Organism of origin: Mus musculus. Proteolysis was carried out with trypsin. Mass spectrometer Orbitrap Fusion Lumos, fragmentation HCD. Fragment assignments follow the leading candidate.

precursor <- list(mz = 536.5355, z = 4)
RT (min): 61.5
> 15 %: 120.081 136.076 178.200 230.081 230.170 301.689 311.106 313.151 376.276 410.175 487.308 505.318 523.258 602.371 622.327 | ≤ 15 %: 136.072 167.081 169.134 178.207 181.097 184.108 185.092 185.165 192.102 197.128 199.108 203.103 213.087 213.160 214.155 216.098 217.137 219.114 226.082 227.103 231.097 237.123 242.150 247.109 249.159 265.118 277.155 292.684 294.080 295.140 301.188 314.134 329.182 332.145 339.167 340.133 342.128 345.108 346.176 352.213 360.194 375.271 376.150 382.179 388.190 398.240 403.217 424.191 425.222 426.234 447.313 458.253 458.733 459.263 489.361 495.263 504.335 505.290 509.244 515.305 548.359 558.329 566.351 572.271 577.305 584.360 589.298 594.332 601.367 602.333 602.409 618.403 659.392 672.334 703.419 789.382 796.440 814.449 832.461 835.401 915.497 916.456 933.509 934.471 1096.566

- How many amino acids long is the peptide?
  16 residues in total.

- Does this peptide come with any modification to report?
  Yes, the following: oxidation on M2 and a TMT 6/10/11-plex tag on K16.

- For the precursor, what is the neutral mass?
  With 1.00728 as the proton mass, (m/z − 1.00728) × 4 = 2142.113 Da.

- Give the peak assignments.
  376.276 is y1, 505.318 is y2, 602.371 is y3, 301.689 is y3²⁺, 703.419 is y4, 352.213 is y4²⁺, 832.461 is y5, 933.509 is y6, 1096.566 is y7, 311.106 is b2, 410.175 is b3, 523.258 is b4, 622.327 is b5, 934.471 is b8, 487.308 is y2-H2O, 584.360 is y3-H2O, 292.684 is y3-H2O²⁺, 814.449 is y5-H2O, 915.497 is y6-H2O, 458.253 is y6-H2O²⁺, 247.109 is b2-CH4SO, 346.176 is b3-CH4SO, 459.263 is b4-CH4SO, 558.329 is b5-CH4SO, 916.456 is b8-H2O, 382.179 is a3, 495.263 is a4, 594.332 is a5, 167.081 is internal-PS-H2O, 169.134 is internal-VP-CO, 181.097 is internal-TP-H2O, 185.092 is internal-PS, 185.165 is internal-VL-CO, 197.128 is internal-VP, 199.108 is internal-TP, 203.103 is internal-TE-CO, 213.087 is internal-TE-H2O, 213.160 is internal-VL, 214.155 is internal-QL-CO, 216.098 is internal-SQ, 227.103 is internal-PE, 231.097 is internal-TE, 237.123 is internal-YT-CO, 242.150 is internal-QL, 249.159 is internal-LY-CO, 265.118 is internal-YT, 277.155 is internal-LY, 295.140 is internal-PSQ-H2O, 313.151 is internal-PSQ, 314.134 is internal-TET-H2O, 329.182 is internal-SQL, 332.145 is internal-TET, 360.194 is internal-M[Oxidation]VL, 426.234 is internal-PSQL, 589.298 is internal-PSQLY, 136.076 is Imm-Y, 230.170 is cleaved tag

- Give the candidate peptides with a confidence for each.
  YM[Oxidation]VLVPSQLYTETPEK[TMT6plex] (99%)

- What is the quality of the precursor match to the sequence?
  m/z calculated: 536.5353. Resulting error: +0.3 ppm.